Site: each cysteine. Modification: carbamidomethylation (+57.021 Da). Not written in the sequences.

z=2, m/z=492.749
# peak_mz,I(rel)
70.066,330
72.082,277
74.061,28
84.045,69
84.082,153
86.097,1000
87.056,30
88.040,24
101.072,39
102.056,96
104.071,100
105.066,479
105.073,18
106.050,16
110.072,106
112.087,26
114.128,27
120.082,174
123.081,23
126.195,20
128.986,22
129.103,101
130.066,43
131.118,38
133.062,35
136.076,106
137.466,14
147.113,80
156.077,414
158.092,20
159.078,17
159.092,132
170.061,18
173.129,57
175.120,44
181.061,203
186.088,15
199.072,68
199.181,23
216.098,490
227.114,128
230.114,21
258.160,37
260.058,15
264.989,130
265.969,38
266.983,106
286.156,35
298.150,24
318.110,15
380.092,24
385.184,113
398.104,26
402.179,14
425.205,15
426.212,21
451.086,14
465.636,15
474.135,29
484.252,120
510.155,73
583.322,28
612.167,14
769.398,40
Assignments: nothing assigned
Possible identities: no reliable match
Observed mass: 983.483 Da

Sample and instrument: Protein cleavage by trypsin. Spectra from Q Exactive Plus. Fragment peaks have been charge-reduced to 1+ wherever their charge could be determined.